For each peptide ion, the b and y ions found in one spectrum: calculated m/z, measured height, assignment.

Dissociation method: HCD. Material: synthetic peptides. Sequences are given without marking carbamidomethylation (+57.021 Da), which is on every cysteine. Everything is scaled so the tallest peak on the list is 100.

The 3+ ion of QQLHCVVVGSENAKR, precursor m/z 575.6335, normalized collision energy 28
{175.119, 8} [y1] | {244.651, 3} [y4(2+)] | {257.124, 7} [b2] | {309.172, 3} [y5(2+)] | {334.153, 7} [b5(2+)] |
{352.688, 8} [y6(2+)] | {374.251, 4} [y3] | {381.199, 24} [y7(2+)] | {383.687, 20} [b6(2+)] | {430.733, 28} [y8(2+)] |
{433.221, 28} [b7(2+)] | {480.267, 7} [y9(2+)] | {482.755, 7} [b8(2+)] | {488.294, 11} [y4] | {529.801, 2} [y10(2+)] |
{609.817, 11} [y11(2+)] | {617.337, 11} [y5] | {667.298, 5} [b5] | {678.346, 17} [y12(2+)] | {704.369, 19} [y6] |
{734.888, 19} [y13(2+)] | {761.390, 100} [y7] | {766.366, 12} [b6] | {798.917, 3} [y14(2+)] | {860.458, 62} [y8] |
{865.435, 19} [b7] | {959.527, 17} [y9] | {964.503, 3} [b8] | {1058.595, 2} [y10]

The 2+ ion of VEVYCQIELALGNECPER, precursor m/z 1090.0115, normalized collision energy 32
{175.119, 8} [y1] | {229.118, 61} [b2] | {328.187, 38} [b3] | {401.214, 25} [y3] | {561.245, 26} [y4] |
{690.288, 11} [y5] | {779.339, 9} [b6] | {804.331, 20} [y6] | {861.352, 100} [y7] | {892.423, 7} [b7] |
{974.436, 71} [y8] | {1045.473, 87} [y9] | {1158.557, 56} [y10] | {1287.600, 85} [y11] | {1400.684, 51} [y12] |
{1528.742, 37} [y13] | {1688.773, 23} [y14]

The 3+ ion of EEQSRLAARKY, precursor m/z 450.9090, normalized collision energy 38
{182.081, 9} [y1] | {304.679, 6} [y5(2+)] | {310.176, 12} [y2] | {361.221, 4} [y6(2+)] | {439.272, 18} [y7(2+)] |
{466.277, 9} [y3] | {482.788, 100} [y8(2+)] | {537.314, 47} [y4] | {546.817, 96} [y9(2+)] | {608.352, 52} [y5] |
{611.339, 40} [y10(2+)] | {721.436, 25} [y6]

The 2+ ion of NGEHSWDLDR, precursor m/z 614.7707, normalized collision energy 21
{172.072, 21} [b2] | {175.119, 45} [y1] | {301.114, 35} [b3] | {403.230, 57} [y3] | {438.173, 43} [b4] |
{464.717, 100} [y7(2+)] | {518.257, 18} [y4] | {525.205, 24} [b5] | {529.239, 32} [y8(2+)] | {557.749, 40} [y9(2+)] |
{704.336, 24} [y5] | {711.284, 10} [b6] | {791.368, 77} [y6] | {826.311, 57} [b7] | {928.427, 71} [y7] |
{1054.422, 24} [b9]

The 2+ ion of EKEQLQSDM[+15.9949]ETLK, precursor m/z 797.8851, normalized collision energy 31
{147.113, 46} [y1] | {258.145, 36} [b2] | {260.197, 31} [y2] | {361.245, 37} [y3] | {387.187, 67} [b3] |
{490.287, 14} [y4] | {515.246, 23} [b4] | {540.766, 2} [y9(2+)] | {628.330, 24} [b5] | {637.323, 41} [y5] |
{668.290, 5} [b11(2+)] | {733.364, 26} [y12(2+)] | {752.349, 23} [y6] | {756.389, 14} [b6] | {839.382, 100} [y7] |
{843.421, 5} [b7] | {958.448, 15} [b8] | {967.440, 93} [y8] | {1080.524, 67} [y9] | {1208.583, 33} [y10] |
{1234.526, 3} [b10] | {1335.573, 3} [b11] | {1337.625, 39} [y11] | {1448.657, 3} [b12]

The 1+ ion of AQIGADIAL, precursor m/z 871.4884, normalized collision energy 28
{200.103, 74} [b2] | {203.139, 5} [y2] | {313.187, 48} [b3] | {316.223, 4} [y3] | {370.208, 27} [b4] |
{441.246, 32} [b5] | {556.273, 100} [b6] | {559.309, 6} [y6] | {669.357, 67} [b7] | {672.393, 30} [y7] |
{740.394, 41} [b8]

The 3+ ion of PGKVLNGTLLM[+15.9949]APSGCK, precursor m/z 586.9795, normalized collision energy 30
{147.113, 30} [y1] | {155.081, 9} [b2] | {274.628, 17} [y5(2+)] | {283.176, 9} [b3] | {307.143, 5} [y2] |
{364.165, 8} [y3] | {440.207, 18} [y8(2+)] | {440.766, 13} [b9(2+)] | {451.197, 7} [y4] | {495.329, 6} [b5] |
{496.749, 10} [y9(2+)] | {548.250, 100} [y5] | {609.372, 8} [b6] | {619.287, 67} [y6] | {766.322, 83} [y7] |
{767.441, 12} [b8] | {879.406, 42} [y8] | {880.525, 20} [b9] | {992.490, 10} [y9]

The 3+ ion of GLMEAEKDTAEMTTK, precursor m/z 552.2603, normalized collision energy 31
{147.113, 14} [y1] | {171.113, 36} [b2] | {248.160, 18} [y2] | {302.153, 7} [b3] | {340.668, 1} [y6(2+)] |
{349.208, 14} [y3] | {431.196, 2} [b4] | {480.249, 19} [y4] | {488.226, 1} [b9(2+)] | {502.233, 1} [b5] |
{512.753, 18} [y9(2+)] | {577.274, 10} [y10(2+)] | {609.291, 19} [y5] | {612.792, 57} [y11(2+)] | {677.314, 66} [y12(2+)] |
{680.328, 17} [y6] | {742.834, 100} [y13(2+)] | {781.376, 13} [y7] | {874.398, 3} [b8] | {896.403, 23} [y8] |
{975.445, 2} [b9] | {1024.498, 11} [y9] | {1153.541, 5} [y10] | {1175.525, 1} [b11] | {1224.578, 5} [y11]

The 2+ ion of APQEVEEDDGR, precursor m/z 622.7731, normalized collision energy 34
{169.097, 28} [b2] | {175.119, 7} [y1] | {232.140, 79} [y2] | {297.156, 10} [b3] | {347.167, 39} [y3] |
{360.643, 1} [y6(2+)] | {410.178, 2} [y7(2+)] | {426.198, 26} [b4] | {462.194, 21} [y4] | {525.267, 8} [b5] |
{538.728, 4} [y9(2+)] | {587.255, 88} [y10(2+)] | {591.237, 35} [y5] | {654.309, 3} [b6] | {720.279, 86} [y6] |
{783.352, 2} [b7] | {819.348, 84} [y7] | {898.379, 1} [b8] | {948.391, 100} [y8] | {1013.406, 1} [b9] |
{1076.449, 58} [y9] | {1173.502, 3} [y10]

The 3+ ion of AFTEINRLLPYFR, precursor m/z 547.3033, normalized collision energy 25
{175.119, 1} [y1] | {219.113, 9} [b2] | {291.655, 8} [y4(2+)] | {320.160, 2} [b3] | {322.187, 1} [y2] |
{348.197, 1} [y5(2+)] | {416.719, 4} [b7(2+)] | {449.203, 1} [b4] | {473.261, 3} [b8(2+)] | {482.790, 1} [y7(2+)] |
{485.251, 1} [y3] | {529.803, 1} [b9(2+)] | {539.811, 4} [y8(2+)] | {562.287, 1} [b5] | {578.330, 1} [b10(2+)] |
{582.303, 39} [y4] | {596.353, 11} [y9(2+)] | {660.875, 17} [y10(2+)] | {695.388, 2} [y5] | {711.399, 100} [y11(2+)] |
{784.933, 5} [y12(2+)] | {808.472, 1} [y6] | {832.431, 2} [b7] | {945.515, 6} [b8] | {1058.599, 2} [b9]